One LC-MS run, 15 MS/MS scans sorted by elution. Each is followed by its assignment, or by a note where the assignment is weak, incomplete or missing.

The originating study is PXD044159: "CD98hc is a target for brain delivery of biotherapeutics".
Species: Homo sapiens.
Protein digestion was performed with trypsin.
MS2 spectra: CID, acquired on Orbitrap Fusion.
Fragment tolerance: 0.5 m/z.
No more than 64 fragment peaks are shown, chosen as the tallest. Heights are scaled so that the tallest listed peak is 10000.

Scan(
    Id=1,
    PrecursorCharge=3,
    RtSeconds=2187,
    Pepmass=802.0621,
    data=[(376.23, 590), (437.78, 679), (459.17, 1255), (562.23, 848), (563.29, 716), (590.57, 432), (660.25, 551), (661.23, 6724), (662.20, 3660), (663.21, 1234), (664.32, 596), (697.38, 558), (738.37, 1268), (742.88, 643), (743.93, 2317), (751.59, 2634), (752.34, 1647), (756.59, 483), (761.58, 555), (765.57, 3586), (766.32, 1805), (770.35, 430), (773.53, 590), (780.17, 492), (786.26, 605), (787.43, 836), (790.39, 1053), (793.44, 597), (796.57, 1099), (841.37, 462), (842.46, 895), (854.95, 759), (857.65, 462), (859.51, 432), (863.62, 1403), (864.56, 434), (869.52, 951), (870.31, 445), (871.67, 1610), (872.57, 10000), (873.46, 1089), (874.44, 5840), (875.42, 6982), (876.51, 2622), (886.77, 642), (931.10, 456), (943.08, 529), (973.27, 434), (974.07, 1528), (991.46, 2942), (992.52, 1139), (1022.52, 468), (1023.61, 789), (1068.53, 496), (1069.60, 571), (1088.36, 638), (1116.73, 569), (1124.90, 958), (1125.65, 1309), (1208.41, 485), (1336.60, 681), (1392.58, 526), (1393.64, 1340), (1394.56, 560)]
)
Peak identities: 376.23 [y1], 562.23 [y2], 874.44 [y5], 437.78 [y5++], 1068.53 [y7], 773.53 [y11++], 872.57 [y13++], 459.17 [b2], 661.23 [b4], 1208.41 [b9], 1336.60 [b10], 1393.64 [b11], 697.38 [b11++], 765.57 [b12++], 871.67 [b14++], 863.62 [y13-H2O++], 841.37 [b6-H2O], 662.20 [b4 M+1], 1394.56 [b11 M+1]
Top candidate: [TMT6plex]-NDSDPTYGQ[Deamidated]QGHPNTWK[TMT6plex] - low / [TMT6plex]-NDSDPTYGQQ[Deamidated]GHPNTWK[TMT6plex] - very low

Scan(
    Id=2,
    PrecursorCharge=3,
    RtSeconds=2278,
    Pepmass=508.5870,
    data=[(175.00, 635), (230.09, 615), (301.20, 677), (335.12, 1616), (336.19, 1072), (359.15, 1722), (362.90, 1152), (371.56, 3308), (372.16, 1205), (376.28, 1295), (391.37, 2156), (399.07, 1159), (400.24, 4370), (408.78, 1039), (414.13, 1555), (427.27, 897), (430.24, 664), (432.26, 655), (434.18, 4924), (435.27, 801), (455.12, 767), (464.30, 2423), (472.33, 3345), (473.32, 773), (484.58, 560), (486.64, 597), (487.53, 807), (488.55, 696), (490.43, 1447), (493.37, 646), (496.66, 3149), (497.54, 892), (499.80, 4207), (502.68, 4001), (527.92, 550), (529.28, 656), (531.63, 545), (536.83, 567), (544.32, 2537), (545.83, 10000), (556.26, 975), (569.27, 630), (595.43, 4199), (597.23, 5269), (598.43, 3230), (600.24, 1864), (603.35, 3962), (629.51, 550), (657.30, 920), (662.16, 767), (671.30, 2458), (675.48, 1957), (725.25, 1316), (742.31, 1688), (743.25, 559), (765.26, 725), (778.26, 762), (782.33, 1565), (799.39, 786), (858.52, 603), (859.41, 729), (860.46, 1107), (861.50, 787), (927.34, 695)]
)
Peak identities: 175.00 [y1], 335.12 [y2], 434.18 [y3], 597.23 [y4], 725.25 [y5], 782.33 [y6], 427.27 [y7++], 484.58 [y8++], 301.20 [b1], 556.26 [b4], 671.30 [b5], 742.31 [b6], 371.56 [b6++], 799.39 [b7], 400.24 [b7++], 927.34 [b8], 464.30 [b8++], 545.83 [b9++], 595.43 [b10++], 675.48 [b11++], 765.26 [y6-NH3], 536.83 [b9-H2O++], 391.37 [b7-H2O++ or y6++], 502.68 [prec-H2O+++], 435.27 [y3 M+1], 743.25 [b6 M+1]
Top candidate: [TMT6plex]-ASPADAGQYVC[Carbamidomethyl]R - very high

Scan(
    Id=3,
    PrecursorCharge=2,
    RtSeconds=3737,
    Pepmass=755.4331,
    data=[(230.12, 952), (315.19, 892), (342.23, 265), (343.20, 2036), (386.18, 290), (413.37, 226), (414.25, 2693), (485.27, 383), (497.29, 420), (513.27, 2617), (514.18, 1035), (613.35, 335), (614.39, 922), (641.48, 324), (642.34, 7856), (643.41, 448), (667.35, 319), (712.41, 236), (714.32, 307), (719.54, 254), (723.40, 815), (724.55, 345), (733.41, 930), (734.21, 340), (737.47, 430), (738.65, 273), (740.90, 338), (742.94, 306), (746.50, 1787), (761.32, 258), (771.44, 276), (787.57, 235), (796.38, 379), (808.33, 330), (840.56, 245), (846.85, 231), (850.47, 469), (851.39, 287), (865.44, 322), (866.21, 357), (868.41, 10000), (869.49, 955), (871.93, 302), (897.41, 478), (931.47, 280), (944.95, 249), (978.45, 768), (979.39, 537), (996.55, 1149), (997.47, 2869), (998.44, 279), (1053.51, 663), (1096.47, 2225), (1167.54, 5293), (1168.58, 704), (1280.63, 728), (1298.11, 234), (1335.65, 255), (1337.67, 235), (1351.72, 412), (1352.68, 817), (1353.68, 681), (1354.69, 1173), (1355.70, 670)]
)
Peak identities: 514.18 [y5], 613.35 [y6], 714.32 [y7], 771.44 [y8], 868.41 [y9], 997.47 [y10], 1096.47 [y11], 1167.54 [y12], 343.20 [b1], 414.25 [b2], 513.27 [b3], 642.34 [b4], 796.38 [b6], 897.41 [b7], 996.55 [b8], 1053.51 [b9], 1335.65 [b12], 342.23 [y3-H2O], 497.29 [y5-NH3], 850.47 [y9-H2O], 978.45 [b8-H2O], 315.19 [a1], 485.27 [a3], 614.39 [a4], 746.50 [prec-H2O++], 643.41 [b4 M+1], 869.49 [y9 M+1], 998.44 [y10 M+1], 1168.58 [y12 M+1]
Top candidate: [TMT6plex]-IAVQ[Deamidated]PGTVGPQGR - very high

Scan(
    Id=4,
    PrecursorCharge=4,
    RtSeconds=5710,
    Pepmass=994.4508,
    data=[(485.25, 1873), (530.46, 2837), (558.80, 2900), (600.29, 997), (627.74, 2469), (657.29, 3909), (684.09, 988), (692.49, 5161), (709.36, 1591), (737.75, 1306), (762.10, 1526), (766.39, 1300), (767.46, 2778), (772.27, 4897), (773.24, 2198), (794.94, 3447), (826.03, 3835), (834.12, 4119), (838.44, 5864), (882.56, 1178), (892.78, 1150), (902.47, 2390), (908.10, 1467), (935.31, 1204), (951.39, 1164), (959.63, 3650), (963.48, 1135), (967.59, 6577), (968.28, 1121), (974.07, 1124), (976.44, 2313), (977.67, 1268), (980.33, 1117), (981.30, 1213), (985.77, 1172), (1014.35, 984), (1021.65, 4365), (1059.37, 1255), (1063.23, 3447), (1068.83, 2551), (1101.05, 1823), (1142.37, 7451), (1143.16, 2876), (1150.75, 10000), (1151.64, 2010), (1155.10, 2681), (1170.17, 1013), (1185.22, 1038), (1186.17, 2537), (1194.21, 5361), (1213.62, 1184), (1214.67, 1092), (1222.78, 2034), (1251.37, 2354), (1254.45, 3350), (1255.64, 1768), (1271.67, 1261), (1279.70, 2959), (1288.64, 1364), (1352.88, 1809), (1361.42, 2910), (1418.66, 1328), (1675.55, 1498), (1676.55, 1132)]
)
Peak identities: 485.25 [y3], 600.29 [y4], 657.29 [y5], 772.27 [y6], 935.31 [y7], 1254.45 [y10], 627.74 [y10++], 709.36 [y11++], 737.75 [y12++], 766.39 [y13++], 794.94 [y14++], 1675.55 [y15], 838.44 [y15++], 1021.65 [y19++], 1059.37 [b9], 530.46 [b9++], 558.80 [b10++], 1213.62 [b11], 692.49 [b13++], 826.03 [b16++], 882.56 [b17++], 967.59 [b19++], 1101.05 [b22++], 1150.75 [b23++], 1194.21 [b24++], 1222.78 [b25++], 1251.37 [b26++], 1279.70 [b27++], 1361.42 [b28++], 1418.66 [b29++], 1185.22 [b24-H2O++], 773.24 [y6 M+1], 1214.67 [b11 M+1], 1255.64 [y10 M+1], 1676.55 [y15 M+1]
Top candidate: [TMT6plex]-GPQGHQGPAGPP[Oxidation]GPP[Oxidation]GP[Oxidation]P[Oxidation]GPP[Oxidation]GVSGGGYDFGYDGDFYR - low / [TMT6plex]-GPQGHQGPAGPP[Oxidation]GP[Oxidation]P[Oxidation]GPP[Oxidation]GPP[Oxidation]GVSGGGYDFGYDGDFYR - very low / [TMT6plex]-GPQGHQGPAGPP[Oxidation]GPP[Oxidation]GPP[Oxidation]GP[Oxidation]P[Oxidation]GVSGGGYDFGYDGDFYR - very low

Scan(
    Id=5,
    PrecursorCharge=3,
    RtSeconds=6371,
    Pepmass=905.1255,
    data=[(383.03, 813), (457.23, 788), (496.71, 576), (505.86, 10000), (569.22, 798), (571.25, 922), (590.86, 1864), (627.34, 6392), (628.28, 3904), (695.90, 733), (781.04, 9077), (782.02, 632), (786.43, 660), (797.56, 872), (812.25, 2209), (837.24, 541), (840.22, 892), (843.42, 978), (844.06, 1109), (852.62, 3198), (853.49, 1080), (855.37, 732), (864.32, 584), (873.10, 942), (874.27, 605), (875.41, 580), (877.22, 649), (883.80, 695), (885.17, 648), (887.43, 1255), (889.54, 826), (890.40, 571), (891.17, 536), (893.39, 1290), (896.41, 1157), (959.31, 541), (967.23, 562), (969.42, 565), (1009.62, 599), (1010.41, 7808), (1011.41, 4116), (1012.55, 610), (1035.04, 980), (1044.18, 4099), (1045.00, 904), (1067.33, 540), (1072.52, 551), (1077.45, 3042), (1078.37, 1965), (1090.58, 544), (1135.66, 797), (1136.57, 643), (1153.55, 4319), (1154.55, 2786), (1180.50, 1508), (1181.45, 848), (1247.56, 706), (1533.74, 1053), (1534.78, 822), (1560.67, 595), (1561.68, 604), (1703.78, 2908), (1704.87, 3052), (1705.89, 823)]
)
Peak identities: 571.25 [y5], 628.28 [y6], 840.22 [y8], 1010.41 [y10], 505.86 [y10++], 1180.50 [y12], 590.86 [y12++], 695.90 [y14++], 1560.67 [y16], 781.04 [y16++], 1044.18 [y22++], 457.23 [b3], 627.34 [b5], 797.56 [b7], 1009.62 [b9], 1153.55 [b11], 1533.74 [b15], 1703.78 [b17], 852.62 [b17++], 1072.52 [b22++], 1135.66 [b11-H2O], 843.42 [b17-H2O++], 1011.41 [y10 M+1], 1136.57 [b11-H2O M+1], 1154.55 [b11 M+1], 1181.45 [y12 M+1], 1534.78 [b15 M+1], 1561.68 [y16 M+1], 1704.87 [b17 M+1]
Top candidate: [TMT6plex]-GAVGLP[Oxidation]GPDGSP[Oxidation]GPIGLP[Oxidation]GPDGPP[Oxidation]GER - very low

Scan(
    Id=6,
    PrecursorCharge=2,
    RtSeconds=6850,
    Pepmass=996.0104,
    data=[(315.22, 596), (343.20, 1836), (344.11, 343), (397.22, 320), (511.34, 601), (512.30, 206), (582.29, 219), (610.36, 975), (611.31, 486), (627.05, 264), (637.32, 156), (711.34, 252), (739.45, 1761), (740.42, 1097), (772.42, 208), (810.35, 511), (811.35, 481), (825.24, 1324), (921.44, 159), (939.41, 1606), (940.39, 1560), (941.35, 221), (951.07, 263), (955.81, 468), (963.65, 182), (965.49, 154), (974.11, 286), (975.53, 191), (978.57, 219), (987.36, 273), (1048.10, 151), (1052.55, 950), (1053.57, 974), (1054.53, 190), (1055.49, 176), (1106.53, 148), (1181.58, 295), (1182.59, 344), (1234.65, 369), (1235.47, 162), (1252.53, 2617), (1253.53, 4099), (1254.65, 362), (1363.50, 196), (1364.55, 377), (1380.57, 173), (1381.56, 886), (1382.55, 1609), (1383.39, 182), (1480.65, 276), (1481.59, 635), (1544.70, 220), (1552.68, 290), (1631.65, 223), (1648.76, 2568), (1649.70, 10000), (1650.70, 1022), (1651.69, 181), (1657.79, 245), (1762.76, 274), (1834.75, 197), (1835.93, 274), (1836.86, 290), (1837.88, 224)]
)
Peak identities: 611.31 [y4], 811.35 [y6], 939.41 [y7], 1252.53 [y10], 627.05 [y10++], 1381.56 [y11], 1480.65 [y12], 1648.76 [y14], 825.24 [y14++], 343.20 [b1], 511.34 [b3], 610.36 [b4], 739.45 [b5], 1052.55 [b8], 921.44 [y7-H2O], 1364.55 [y11-NH3], 1631.65 [y14-NH3], 1234.65 [b10-NH3], 315.22 [a1], 711.34 [a5], 512.30 [b3 M+1]
Top candidate: [TMT6plex]-LPAVEPTDQAQ[Deamidated]YLC[Carbamidomethyl]R - high / [TMT6plex]-LPAVEPTDQ[Deamidated]AQYLC[Carbamidomethyl]R - very low

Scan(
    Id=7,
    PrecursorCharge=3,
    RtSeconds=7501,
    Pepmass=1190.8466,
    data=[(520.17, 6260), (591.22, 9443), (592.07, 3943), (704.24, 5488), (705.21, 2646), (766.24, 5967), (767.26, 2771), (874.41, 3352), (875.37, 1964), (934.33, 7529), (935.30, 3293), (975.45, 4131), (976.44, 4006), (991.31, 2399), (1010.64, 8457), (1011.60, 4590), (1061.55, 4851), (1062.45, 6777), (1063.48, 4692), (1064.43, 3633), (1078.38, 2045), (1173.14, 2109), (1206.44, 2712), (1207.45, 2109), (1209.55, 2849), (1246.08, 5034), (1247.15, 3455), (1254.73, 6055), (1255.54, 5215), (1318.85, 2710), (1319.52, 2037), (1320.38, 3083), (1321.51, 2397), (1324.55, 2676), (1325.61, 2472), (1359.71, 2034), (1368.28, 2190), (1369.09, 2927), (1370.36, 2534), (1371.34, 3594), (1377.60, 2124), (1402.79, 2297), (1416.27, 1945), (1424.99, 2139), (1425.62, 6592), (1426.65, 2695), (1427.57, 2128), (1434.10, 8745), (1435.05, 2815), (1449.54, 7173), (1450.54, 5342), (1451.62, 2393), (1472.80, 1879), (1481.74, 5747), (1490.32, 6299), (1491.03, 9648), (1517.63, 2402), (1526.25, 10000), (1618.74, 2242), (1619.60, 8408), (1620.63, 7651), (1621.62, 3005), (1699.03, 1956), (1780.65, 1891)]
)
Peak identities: 520.17 [y4], 591.22 [y5], 704.24 [y6], 874.41 [y8], 975.45 [y9], 1062.45 [y10], 1209.55 [y11], 1324.55 [y12], 1425.62 [y13], 1318.85 [y24++], 766.24 [b4], 934.33 [b6], 991.31 [b7], 1078.38 [b8], 1206.44 [b9], 1780.65 [b14], 1377.60 [b23++], 1434.10 [b24++], 1491.03 [b25++], 1526.25 [b26++], 1618.74 [b28++], 1699.03 [b29++], 1246.08 [b20-H2O++], 1424.99 [b24-H2O++], 1481.74 [b25-H2O++], 1517.63 [b26-H2O++ or b26-NH3++], 592.07 [y5 M+1], 705.21 [y6 M+1], 767.26 [b4 M+1], 875.37 [y8 M+1], 935.30 [b6 M+1], 1063.48 [y10 M+1], 1207.45 [b9 M+1], 1325.61 [y12 M+1], 1426.65 [y13 M+1]
Top candidate: [TMT6plex]-C[Carbamidomethyl]TC[Carbamidomethyl]DPAGSQN[Deamidated]EGIC[Carbamidomethyl]DSYTDFSTGLIAGQC[Carbamidomethyl]R - low / [TMT6plex]-C[Carbamidomethyl]TC[Carbamidomethyl]DPAGSQ[Deamidated]NEGIC[Carbamidomethyl]DSYTDFSTGLIAGQC[Carbamidomethyl]R - very low

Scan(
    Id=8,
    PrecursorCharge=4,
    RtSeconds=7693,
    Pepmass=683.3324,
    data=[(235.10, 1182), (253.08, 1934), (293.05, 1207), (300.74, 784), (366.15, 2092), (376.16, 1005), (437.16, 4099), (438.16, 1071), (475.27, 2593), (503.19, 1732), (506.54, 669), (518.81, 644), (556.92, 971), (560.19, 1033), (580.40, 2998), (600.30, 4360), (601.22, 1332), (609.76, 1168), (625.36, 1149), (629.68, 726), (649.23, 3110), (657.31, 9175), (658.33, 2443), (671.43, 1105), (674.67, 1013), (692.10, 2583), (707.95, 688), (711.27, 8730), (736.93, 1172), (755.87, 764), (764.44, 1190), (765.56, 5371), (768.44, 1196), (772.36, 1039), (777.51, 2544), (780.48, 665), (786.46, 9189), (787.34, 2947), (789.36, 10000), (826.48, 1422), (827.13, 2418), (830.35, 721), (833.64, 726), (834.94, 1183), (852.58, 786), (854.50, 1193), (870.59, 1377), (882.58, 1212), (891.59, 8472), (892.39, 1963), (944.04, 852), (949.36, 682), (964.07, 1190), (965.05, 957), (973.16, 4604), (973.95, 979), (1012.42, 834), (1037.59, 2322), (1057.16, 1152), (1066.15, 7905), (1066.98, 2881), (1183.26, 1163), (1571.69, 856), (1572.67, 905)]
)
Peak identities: 376.16 [y1], 789.36 [y6], 786.46 [b6], 1572.67 [b14], 772.36 [y6-NH3], 768.44 [b6-H2O], 787.34 [b6 M+1]
Top candidate: [TMT6plex]-DGQAGQQGEQGDDGDPGPMGPAGK[TMT6plex] as its M+3 isotope - very low

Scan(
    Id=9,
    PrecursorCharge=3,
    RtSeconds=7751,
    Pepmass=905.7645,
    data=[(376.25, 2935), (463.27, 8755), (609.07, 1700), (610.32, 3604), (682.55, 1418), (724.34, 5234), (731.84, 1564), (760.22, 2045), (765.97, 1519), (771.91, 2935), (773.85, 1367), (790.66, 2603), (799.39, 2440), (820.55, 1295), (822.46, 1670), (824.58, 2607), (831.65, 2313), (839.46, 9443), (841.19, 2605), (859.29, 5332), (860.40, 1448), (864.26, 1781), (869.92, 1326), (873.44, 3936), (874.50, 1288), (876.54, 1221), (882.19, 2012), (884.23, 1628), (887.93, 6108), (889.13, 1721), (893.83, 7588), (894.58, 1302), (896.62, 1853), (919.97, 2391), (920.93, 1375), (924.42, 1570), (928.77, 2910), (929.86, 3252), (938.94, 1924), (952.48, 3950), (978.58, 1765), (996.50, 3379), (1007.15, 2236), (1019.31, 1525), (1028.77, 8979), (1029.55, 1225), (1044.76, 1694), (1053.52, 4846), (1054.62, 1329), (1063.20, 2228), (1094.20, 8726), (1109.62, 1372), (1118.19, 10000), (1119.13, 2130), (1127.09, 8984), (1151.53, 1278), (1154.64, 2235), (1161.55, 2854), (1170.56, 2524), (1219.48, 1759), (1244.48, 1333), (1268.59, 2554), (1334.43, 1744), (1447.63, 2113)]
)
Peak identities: 376.25 [y1], 463.27 [y2], 610.32 [y3], 724.34 [y4], 839.46 [y5], 952.48 [y6], 1053.52 [y7], 1154.64 [y8], 1268.59 [y9], 799.39 [y12++], 928.77 [y14++], 978.58 [y15++], 760.22 [b6], 859.29 [b7], 1019.31 [b8], 1219.48 [b10], 1334.43 [b11], 1447.63 [b12], 882.19 [b15++], 938.94 [b16++], 996.50 [b17++], 1127.09 [b19++], 1170.56 [b20++], 873.44 [b15-H2O++], 929.86 [b16-H2O++], 1161.55 [b20-H2O++], 860.40 [b7 M+1], 1054.62 [y7 M+1]
Top candidate: EHDSYQVC[Carbamidomethyl]VTDLNTTLDNFSK[TMT6plex] - very high

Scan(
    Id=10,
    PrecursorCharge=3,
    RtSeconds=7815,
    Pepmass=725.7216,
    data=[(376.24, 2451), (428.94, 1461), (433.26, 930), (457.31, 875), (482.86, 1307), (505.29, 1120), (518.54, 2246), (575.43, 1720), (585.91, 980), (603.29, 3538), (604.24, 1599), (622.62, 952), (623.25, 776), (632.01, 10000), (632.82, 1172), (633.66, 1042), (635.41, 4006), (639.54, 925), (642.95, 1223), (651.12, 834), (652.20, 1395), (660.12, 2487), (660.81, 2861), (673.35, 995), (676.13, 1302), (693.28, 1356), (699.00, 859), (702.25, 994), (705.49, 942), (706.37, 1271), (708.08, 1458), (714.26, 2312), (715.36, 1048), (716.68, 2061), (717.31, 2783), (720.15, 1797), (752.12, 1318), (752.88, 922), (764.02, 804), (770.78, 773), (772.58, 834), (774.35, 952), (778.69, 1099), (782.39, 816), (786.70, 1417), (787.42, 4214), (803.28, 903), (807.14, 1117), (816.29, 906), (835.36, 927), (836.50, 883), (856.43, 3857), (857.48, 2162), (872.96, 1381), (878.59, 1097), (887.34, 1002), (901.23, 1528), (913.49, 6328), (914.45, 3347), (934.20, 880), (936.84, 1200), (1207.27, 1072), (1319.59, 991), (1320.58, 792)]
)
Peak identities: 603.29 [y5], 702.25 [y6], 856.43 [y8], 428.94 [y8++], 913.49 [y9], 457.31 [y9++], 770.78 [y15++], 635.41 [b3], 706.37 [b4], 632.01 [b9++], 1319.59 [b10], 936.84 [b16++], 835.36 [b5 or y16++], 604.24 [y5 M+1], 857.48 [y8 M+1], 914.45 [y9 M+1], 1320.58 [b10 M+1]
Top candidate: [TMT6plex]-LYEAEEANLGPGVSIVER - high

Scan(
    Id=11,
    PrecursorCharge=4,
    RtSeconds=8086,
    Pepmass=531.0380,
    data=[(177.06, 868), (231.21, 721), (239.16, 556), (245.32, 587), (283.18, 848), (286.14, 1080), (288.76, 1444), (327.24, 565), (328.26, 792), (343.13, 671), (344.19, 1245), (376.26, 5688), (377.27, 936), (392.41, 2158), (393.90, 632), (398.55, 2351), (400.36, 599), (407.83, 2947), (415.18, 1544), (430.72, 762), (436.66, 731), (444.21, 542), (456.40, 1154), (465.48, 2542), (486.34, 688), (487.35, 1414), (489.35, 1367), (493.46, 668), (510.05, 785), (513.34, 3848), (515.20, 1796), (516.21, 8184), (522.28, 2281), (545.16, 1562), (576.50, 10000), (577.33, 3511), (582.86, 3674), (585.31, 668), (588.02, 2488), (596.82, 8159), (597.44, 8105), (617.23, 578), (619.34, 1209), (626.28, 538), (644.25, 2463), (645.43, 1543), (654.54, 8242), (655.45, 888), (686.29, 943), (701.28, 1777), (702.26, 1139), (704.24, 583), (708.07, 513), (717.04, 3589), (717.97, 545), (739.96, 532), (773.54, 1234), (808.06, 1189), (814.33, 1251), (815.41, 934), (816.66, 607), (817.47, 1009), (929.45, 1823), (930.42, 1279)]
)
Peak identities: 376.26 [y1], 489.35 [y2], 245.32 [y2++], 576.50 [y3], 288.76 [y3++], 596.82 [y8++], 654.54 [y9++], 343.13 [b3], 444.21 [b4], 515.20 [b5], 644.25 [b6], 701.28 [b7], 814.33 [b8], 407.83 [b8++], 929.45 [b9], 465.48 [b9++], 717.04 [b13++], 773.54 [b14++], 456.40 [b9-H2O++], 808.06 [b15-H2O++], 377.27 [y1 M+1], 577.33 [y3 M+1], 930.42 [b9 M+1]
Top candidate: ITQTAEGLDPENYLSIK[TMT6plex] - very high

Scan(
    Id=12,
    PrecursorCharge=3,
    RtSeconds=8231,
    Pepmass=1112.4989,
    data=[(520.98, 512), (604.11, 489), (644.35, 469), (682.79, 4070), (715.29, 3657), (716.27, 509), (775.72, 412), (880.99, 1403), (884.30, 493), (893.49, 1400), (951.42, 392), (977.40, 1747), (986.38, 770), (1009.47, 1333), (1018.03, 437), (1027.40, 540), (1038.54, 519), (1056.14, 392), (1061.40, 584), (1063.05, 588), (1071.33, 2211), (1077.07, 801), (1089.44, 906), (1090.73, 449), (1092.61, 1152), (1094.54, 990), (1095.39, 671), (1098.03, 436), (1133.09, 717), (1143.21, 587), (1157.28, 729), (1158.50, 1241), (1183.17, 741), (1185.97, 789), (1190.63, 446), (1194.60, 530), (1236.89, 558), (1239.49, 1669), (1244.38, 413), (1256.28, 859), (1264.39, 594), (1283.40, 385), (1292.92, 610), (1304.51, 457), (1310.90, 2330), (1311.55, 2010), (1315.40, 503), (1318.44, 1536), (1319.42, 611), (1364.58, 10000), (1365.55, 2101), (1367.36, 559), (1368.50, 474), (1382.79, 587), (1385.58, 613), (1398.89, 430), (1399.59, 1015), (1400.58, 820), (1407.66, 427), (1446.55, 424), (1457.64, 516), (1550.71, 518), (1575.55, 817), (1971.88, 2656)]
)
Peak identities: 951.42 [y8], 1364.58 [y12], 682.79 [y12++], 1550.71 [y14], 775.72 [y14++], 880.99 [y16++], 1009.47 [y18++], 1089.44 [y19++], 1133.09 [y20++], 1310.90 [y23++], 644.35 [b4], 715.29 [b5], 1071.33 [b8], 1158.50 [b9], 1318.44 [b10], 1575.55 [b12], 893.49 [b14++], 1971.88 [b16], 986.38 [b16++], 1446.55 [y13-NH3], 884.30 [b14-H2O++], 977.40 [b16-H2O++], 1319.42 [b10 M+1], 1365.55 [y12 M+1]
Top candidate: [TMT6plex]-DDPSAPC[Carbamidomethyl]VSC[Carbamidomethyl]PC[Carbamidomethyl]PLSVPSNN[Deamidated]FAEGC[Carbamidomethyl]VLR - low / [TMT6plex]-DDPSAPC[Carbamidomethyl]VSC[Carbamidomethyl]PC[Carbamidomethyl]PLSVPSN[Deamidated]NFAEGC[Carbamidomethyl]VLR - low

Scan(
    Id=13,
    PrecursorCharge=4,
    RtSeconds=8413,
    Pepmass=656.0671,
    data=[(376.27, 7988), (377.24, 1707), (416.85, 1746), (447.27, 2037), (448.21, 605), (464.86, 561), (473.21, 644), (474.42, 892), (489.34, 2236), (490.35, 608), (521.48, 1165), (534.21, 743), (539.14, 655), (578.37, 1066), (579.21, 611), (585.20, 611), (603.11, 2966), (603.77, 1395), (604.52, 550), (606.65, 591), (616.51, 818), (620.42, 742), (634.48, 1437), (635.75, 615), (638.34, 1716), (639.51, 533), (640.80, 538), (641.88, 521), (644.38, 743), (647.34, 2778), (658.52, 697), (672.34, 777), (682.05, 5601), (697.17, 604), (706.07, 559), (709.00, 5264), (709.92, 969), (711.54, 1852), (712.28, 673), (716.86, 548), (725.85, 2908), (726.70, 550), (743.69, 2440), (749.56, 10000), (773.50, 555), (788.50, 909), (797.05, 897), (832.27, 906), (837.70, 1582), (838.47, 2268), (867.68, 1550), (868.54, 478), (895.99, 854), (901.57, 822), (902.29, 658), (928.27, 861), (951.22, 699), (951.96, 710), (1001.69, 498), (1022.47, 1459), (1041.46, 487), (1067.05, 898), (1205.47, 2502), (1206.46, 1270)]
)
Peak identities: 376.27 [y1], 489.34 [y2], 620.42 [y3], 709.00 [y10++], 773.50 [y11++], 672.34 [b3], 1205.47 [b7], 788.50 [b10++], 1001.69 [b14++], 1067.05 [b15++], 644.38 [a3], 416.85 [y5++ or b4++], 474.42 [y6++ or b5++], 832.27 [b4 or y5], 837.70 [b11++ or y12++], 377.24 [y1 M+1], 490.35 [y2 M+1], 1206.46 [b7 M+1]
Top candidate: [TMT6plex]-QWQC[Carbamidomethyl]DQ[Deamidated]EPC[Carbamidomethyl]LVDPDMIK[TMT6plex] - low / [TMT6plex]-Q[Deamidated]WQC[Carbamidomethyl]DQEPC[Carbamidomethyl]LVDPDMIK[TMT6plex] - very low / [TMT6plex]-QWQ[Deamidated]C[Carbamidomethyl]DQEPC[Carbamidomethyl]LVDPDMIK[TMT6plex] - very low

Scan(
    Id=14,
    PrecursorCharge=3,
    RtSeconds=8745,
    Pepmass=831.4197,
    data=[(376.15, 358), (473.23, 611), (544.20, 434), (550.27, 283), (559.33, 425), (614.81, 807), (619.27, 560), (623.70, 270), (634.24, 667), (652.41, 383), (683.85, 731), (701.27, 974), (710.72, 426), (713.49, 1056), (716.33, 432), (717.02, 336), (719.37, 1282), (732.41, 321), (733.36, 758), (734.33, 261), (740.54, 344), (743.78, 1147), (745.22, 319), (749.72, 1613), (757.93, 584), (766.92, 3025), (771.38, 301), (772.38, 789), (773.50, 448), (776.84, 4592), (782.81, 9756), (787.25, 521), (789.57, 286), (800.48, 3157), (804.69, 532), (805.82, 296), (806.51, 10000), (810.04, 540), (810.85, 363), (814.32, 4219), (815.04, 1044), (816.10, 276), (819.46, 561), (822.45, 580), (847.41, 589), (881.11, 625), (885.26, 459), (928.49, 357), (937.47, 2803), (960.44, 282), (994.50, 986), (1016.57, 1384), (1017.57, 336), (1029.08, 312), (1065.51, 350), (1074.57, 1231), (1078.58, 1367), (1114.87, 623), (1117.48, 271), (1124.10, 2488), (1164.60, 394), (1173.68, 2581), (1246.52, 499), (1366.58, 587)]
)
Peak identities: 619.27 [y6], 732.41 [y7], 847.41 [y8], 960.44 [y9], 559.33 [b3], 733.36 [b5], 1016.57 [b8], 1117.48 [b9], 652.41 [b11++], 766.92 [b13++], 881.11 [b15++], 937.47 [b16++], 994.50 [b17++], 1074.57 [b18++], 1124.10 [b19++], 1173.68 [b20++], 814.32 [b14-H2O++], 614.81 [y12-H2O++ or b10-H2O++], 734.33 [b5 M+1], 1017.57 [b8 M+1]
Top candidate: [TMT6plex]-IESSSPSVTEGQTLDLNC[Carbamidomethyl]VVAG - high

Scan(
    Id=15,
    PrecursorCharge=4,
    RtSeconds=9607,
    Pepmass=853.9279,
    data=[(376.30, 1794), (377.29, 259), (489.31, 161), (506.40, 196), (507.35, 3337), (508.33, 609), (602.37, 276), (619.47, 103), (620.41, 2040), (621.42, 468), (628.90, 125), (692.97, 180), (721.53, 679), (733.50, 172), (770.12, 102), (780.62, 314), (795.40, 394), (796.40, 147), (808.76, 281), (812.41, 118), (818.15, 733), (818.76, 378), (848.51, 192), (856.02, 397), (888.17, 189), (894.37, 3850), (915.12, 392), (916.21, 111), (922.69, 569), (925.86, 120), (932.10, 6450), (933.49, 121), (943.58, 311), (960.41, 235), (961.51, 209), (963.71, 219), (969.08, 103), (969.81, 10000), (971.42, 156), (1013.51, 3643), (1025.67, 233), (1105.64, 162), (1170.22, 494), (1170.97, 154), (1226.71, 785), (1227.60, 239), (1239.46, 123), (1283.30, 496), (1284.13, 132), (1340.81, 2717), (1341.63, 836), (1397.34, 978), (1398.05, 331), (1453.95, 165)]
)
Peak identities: 376.30 [y1], 507.35 [y2], 620.41 [y3], 795.40 [b6], 721.53 [b13++], 1025.67 [b19++], 1170.22 [b21++], 1226.71 [b22++], 1283.30 [b23++], 1340.81 [b24++], 1397.34 [b25++], 943.58 [y6-H2O], 377.29 [y1 M+1], 508.33 [y2 M+1], 621.42 [y3 M+1], 796.40 [b6 M+1]
Top candidate: [TMT6plex]-GPEGPQGPP[Oxidation]GHQGPP[Oxidation]GPDEC[Carbamidomethyl]EILDIIMK[TMT6plex] - low / [TMT6plex]-GPEGPQGPP[Oxidation]GHQGPPGP[Oxidation]DEC[Carbamidomethyl]EILDIIMK[TMT6plex] - very low